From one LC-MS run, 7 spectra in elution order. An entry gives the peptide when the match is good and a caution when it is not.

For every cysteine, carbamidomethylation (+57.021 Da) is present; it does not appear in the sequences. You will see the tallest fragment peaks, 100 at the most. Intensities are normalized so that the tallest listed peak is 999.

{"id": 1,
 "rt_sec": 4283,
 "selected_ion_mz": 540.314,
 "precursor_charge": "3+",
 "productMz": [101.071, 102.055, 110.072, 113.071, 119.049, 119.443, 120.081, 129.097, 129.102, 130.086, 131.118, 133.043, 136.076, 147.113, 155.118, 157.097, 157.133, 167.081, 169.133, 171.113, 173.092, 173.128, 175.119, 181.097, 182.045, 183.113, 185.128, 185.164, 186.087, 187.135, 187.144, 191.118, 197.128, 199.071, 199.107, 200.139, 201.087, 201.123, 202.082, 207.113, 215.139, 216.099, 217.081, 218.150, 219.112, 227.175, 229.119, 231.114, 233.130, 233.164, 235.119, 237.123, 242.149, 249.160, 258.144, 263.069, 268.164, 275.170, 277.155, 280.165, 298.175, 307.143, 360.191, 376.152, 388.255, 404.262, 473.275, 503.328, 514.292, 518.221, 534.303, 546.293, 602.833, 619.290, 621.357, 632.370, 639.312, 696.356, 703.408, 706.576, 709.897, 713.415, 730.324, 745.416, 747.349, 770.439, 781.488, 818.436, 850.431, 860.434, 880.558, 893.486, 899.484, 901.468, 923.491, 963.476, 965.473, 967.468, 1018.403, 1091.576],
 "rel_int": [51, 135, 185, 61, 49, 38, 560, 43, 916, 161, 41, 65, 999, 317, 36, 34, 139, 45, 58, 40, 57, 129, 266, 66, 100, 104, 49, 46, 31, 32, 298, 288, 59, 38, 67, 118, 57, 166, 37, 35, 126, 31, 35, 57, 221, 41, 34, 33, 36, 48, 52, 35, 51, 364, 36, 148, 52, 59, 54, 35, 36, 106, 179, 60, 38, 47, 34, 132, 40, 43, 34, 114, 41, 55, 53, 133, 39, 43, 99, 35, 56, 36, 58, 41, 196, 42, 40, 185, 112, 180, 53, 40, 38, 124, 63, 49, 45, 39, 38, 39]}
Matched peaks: 102.055 [imm. E], 129.102 [y1-H2O], 130.086 [y1-NH3], 147.113 [y1], 183.113 [b2-NH3], 200.139 [b2], 201.123 [y2-NH3], 218.150 [y2], 258.144 [y3-NH3], 275.170 [y3], 388.255 [y4], 514.292 [y10-CH4SO^2], 534.303 [parent-NH3^3], 546.293 [y10^2], 602.833 [y11^2], 709.897 [y13^2], 713.415 [y14-CH4SO^2], 745.416 [y14^2], 770.439 [y8-CH4SO], 899.484 [y9-CH4SO], 963.476 [y9], 1091.576 [y10]
Proposed peptide: KATLIKEM(ox)AEVLGAK as its M+1 isotope
Assignment confidence: 90%
PTMs: oxidation on M8
Calculated monoisotopic mass: 1616.9171 Da

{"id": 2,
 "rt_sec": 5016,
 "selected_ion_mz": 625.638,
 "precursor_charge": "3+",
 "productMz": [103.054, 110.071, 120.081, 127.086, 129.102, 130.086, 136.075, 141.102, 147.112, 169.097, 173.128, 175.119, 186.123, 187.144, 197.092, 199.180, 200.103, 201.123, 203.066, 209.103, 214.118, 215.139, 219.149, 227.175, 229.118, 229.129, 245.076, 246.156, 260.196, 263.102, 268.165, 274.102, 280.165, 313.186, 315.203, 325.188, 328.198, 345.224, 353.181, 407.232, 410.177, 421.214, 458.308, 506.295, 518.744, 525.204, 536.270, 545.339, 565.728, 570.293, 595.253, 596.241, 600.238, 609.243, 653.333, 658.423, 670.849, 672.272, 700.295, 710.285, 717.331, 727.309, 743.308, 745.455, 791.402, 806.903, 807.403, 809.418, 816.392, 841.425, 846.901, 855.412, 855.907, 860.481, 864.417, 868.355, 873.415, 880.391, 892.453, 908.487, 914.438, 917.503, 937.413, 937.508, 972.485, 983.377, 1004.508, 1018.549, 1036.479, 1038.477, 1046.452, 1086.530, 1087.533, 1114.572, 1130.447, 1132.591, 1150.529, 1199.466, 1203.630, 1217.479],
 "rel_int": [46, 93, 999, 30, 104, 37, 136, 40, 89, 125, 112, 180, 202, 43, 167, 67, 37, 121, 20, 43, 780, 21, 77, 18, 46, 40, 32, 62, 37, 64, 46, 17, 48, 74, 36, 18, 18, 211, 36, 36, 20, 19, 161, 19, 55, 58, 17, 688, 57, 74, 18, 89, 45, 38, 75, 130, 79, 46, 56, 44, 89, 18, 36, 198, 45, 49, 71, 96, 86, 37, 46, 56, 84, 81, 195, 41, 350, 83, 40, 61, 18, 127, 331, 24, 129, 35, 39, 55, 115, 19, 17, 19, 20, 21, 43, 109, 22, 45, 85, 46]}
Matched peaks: 110.071 [imm. H], 120.081 [imm. F], 173.128 [int(SL-CO)], 175.119 [y1], 201.123 [int(SL)], 203.066 [int(N(deam)S)], 209.103 [int(AH)], 229.129 [y2-NH3], 246.156 [y2], 263.102 [b2], 274.102 [int(TGD)], 328.198 [y3-NH3], 345.224 [y3], 410.177 [int(SNAH)], 458.308 [y4], 545.339 [y5], 565.728 [b11^2], 600.238 [b12-H2O^2], 609.243 [b12^2], 658.423 [y6], 670.849 [y13^2], 672.272 [b6], 700.295 [b14-H2O^2], 743.308 [b7], 745.455 [y7], 806.903 [y16^2], 807.403 [y16^2 iso1], 855.412 [y17-H2O^2], 855.907 [y17-NH3^2], 860.481 [y8], 864.417 [y17^2], 917.503 [y9], 1018.549 [y10], 1130.447 [b11], 1132.591 [y11], 1199.466 [b12-H2O], 1203.630 [y12], 1217.479 [b12]
Proposed peptide: FN(deam)SNAHANTGDSLSIVAR
Assignment confidence: 98%
PTMs: deamidation on N2
Calculated monoisotopic mass: 1873.8919 Da

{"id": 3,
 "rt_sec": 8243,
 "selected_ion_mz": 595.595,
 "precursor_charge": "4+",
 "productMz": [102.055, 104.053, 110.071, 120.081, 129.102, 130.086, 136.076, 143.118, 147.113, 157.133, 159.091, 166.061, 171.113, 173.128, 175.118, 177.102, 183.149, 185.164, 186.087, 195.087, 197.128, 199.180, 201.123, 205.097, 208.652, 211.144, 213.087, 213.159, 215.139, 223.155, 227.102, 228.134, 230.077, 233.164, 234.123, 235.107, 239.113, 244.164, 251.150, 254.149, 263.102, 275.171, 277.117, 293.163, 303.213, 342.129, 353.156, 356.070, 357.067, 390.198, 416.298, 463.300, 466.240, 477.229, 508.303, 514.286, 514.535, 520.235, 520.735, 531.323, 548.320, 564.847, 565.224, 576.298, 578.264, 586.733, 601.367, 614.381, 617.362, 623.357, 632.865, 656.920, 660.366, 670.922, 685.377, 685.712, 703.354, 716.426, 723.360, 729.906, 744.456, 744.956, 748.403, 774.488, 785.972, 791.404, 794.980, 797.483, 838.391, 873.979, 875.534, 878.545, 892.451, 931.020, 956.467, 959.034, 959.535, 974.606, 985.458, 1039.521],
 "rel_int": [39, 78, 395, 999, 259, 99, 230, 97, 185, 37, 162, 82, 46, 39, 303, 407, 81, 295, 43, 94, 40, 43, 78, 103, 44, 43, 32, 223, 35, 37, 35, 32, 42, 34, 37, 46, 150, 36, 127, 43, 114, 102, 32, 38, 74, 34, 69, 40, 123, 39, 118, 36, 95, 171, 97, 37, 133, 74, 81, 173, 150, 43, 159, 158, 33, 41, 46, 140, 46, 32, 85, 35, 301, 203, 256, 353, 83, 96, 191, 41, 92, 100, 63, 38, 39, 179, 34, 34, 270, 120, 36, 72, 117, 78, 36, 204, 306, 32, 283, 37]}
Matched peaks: -
Proposed peptide: no reliable match

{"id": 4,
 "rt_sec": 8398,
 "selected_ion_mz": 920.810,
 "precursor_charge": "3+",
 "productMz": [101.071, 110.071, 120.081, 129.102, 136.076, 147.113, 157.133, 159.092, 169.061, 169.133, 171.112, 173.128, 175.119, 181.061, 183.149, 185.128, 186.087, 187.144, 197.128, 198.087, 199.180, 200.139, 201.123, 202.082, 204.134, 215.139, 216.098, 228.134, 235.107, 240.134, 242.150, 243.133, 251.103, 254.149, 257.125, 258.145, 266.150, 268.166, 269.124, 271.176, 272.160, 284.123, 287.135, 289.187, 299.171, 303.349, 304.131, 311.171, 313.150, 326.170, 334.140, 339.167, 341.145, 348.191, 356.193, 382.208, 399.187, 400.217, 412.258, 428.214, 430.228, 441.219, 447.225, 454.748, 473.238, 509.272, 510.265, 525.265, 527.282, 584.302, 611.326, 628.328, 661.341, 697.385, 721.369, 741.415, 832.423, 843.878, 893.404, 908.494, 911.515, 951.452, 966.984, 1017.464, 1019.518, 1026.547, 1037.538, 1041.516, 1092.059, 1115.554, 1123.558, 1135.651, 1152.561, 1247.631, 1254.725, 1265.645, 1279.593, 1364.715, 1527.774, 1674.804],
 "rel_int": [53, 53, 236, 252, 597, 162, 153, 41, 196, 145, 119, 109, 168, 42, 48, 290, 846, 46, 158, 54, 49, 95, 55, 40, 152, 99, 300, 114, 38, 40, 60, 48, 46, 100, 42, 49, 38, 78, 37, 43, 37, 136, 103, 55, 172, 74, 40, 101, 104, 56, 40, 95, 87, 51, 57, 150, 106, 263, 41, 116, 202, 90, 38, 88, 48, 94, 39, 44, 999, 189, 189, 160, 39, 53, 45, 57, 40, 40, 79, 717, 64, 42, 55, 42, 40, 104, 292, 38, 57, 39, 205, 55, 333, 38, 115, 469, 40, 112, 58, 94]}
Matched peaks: 101.071 [imm. Q], 110.071 [imm. H], 136.076 [imm. Y], 157.133 [a2], 175.119 [y1], 185.128 [b2], 202.082 [int(GSG)], 240.134 [int(IGS-H2O)], 254.149 [b3-H2O], 258.145 [int(IGS)], 272.160 [b3], 287.135 [y2-NH3], 299.171 [int(QIG)], 304.131 [int(GVM(ox))], 382.208 [b4-H2O], 400.217 [b4], 441.219 [y3], 454.748 [y8^2], 510.265 [y9-H2O^2], 611.326 [y5], 908.494 [y8], 1019.518 [y9-H2O], 1037.538 [y9], 1123.558 [y21^2], 1152.561 [y10], 1247.631 [y11-H2O], 1265.645 [y11], 1364.715 [y12], 1527.774 [y13], 1674.804 [y14]
Proposed peptide: IASQIGSGLTGVM(ox)YVLDEPSIGLHER as its M+2 isotope
Assignment confidence: 99%
PTMs: oxidation on M13
Calculated monoisotopic mass: 2757.4007 Da

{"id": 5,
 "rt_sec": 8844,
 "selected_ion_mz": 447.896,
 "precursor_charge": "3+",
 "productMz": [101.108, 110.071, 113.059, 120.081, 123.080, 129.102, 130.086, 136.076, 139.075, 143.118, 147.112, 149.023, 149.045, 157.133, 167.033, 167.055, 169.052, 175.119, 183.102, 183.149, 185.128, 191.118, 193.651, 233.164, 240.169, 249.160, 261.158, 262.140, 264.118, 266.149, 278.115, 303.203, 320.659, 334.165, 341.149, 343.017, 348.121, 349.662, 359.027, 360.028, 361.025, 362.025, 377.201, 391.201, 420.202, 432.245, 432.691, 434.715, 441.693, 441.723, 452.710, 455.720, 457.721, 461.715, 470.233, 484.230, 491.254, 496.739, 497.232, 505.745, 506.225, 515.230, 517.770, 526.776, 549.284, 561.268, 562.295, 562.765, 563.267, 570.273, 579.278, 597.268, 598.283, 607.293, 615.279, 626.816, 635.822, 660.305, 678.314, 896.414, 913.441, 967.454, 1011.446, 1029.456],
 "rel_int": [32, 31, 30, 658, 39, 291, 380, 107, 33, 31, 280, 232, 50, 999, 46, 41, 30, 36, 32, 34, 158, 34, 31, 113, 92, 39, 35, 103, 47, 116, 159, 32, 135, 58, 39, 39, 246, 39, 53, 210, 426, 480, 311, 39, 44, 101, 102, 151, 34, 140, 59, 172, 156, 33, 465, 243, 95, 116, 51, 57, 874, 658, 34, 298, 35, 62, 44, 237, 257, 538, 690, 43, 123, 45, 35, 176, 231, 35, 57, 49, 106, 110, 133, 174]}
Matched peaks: 101.108 [imm. K], 120.081 [imm. F], 129.102 [y1-H2O], 130.086 [y1-NH3], 147.112 [y1], 157.133 [a2], 185.128 [b2], 262.140 [y2], 432.245 [y4], 461.715 [y8-NH3^2], 496.739 [y9-H2O^2], 497.232 [y9-NH3^2], 505.745 [y9^2], 570.273 [y10-H2O^2], 579.278 [y10^2], 626.816 [y11-H2O^2], 635.822 [y11^2], 967.454 [b9]
Proposed peptide: ALFANIIEGLDK, carrying a calcium ion in place of two protons (+37.947 Da) at an undetermined site
Assignment confidence: 90%

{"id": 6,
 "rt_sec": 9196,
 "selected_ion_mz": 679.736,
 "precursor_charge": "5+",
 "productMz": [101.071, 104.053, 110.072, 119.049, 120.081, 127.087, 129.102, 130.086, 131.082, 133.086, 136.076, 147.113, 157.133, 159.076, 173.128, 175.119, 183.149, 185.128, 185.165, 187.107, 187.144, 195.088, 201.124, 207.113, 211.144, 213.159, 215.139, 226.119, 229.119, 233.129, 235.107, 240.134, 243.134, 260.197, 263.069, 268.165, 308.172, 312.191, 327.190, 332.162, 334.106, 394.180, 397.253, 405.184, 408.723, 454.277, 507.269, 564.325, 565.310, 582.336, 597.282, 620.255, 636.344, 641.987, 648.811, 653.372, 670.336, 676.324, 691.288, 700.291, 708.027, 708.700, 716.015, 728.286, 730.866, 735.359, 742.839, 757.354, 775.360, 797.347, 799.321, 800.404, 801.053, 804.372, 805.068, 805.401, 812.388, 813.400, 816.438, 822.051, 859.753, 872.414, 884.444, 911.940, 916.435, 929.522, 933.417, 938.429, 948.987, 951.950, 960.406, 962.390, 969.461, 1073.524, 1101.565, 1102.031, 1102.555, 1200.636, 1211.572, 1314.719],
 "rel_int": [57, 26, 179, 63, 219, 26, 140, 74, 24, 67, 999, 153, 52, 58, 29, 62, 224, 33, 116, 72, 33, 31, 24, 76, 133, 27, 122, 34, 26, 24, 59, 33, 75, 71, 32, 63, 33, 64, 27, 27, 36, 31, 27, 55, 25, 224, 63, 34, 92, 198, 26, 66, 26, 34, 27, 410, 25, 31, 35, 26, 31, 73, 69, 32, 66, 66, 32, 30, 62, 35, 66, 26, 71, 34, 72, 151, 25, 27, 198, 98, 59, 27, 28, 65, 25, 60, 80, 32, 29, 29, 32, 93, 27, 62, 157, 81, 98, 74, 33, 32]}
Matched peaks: 101.071 [imm. Q], 104.053 [imm. M], 110.072 [imm. H], 129.102 [y1-H2O], 130.086 [y1-NH3], 131.082 [a2], 136.076 [imm. Y], 147.113 [y1], 157.133 [int(AI-CO)], 159.076 [b2], 183.149 [int(PI-CO)], 185.128 [int(AI)], 185.165 [int(LV-CO)], 187.107 [int(SV)], 187.144 [int(IT-CO)], 195.088 [int(GH)], 201.124 [int(EV-CO)], 207.113 [int(AY-CO)], 211.144 [int(PI)], 213.159 [int(LV)], 215.139 [int(IT)], 226.119 [int(PQ)], 229.119 [int(EV)], 235.107 [int(AY)], 240.134 [b3-H2O], 260.197 [y2], 308.172 [int(GHI)], 312.191 [int(PIT)], 327.190 [y6^2], 332.162 [int(M(ox)AI)], 394.180 [int(AQGH)], 397.253 [y3], 408.723 [y7^2], 454.277 [y4], 565.310 [y5-NH3], 582.336 [y5], 636.344 [y6-NH3], 653.372 [y6], 676.324 [parent-NH3^5], 700.291 [a7], 708.027 [y19^3], 728.286 [b7], 799.321 [b8], 816.438 [y7], 929.522 [y8], 948.987 [y17^2], 962.390 [b9], 1101.565 [y10], 1200.636 [y11]
Proposed peptide: ASVDM(ox)AIAYPITPQSEVMHLVGDIYAQGHIK with an aluminium ion in place of three protons (+23.958 Da) (unlocalised)
Assignment confidence: 90%

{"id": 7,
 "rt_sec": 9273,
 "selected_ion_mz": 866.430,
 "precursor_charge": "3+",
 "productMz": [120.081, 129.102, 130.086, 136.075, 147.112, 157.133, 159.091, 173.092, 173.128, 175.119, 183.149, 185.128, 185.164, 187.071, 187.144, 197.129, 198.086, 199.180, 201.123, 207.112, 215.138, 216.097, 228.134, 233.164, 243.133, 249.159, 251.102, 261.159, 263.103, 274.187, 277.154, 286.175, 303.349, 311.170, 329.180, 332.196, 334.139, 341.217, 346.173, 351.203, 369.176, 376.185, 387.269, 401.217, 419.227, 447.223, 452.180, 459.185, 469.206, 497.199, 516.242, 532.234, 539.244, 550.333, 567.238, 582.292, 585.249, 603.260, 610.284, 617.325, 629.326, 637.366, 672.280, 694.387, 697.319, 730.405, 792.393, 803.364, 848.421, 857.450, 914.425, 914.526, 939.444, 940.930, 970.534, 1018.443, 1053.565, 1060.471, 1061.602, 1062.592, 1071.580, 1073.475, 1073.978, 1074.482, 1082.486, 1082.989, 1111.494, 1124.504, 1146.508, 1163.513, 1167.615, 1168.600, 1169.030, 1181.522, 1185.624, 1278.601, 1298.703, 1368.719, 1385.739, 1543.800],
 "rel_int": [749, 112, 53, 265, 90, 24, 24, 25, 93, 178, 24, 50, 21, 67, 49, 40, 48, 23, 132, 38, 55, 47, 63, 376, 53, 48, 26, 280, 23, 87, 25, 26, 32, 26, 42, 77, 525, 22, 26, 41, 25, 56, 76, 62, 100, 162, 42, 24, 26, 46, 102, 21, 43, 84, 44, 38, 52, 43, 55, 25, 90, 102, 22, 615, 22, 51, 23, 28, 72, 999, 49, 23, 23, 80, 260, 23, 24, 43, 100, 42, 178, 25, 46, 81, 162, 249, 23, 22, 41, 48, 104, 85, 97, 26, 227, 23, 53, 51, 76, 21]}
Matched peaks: -
Proposed peptide: not identified

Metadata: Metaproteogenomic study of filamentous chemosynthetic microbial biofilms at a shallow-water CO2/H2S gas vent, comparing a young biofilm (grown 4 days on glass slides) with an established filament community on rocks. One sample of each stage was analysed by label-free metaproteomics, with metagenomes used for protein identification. Digest: trypsin.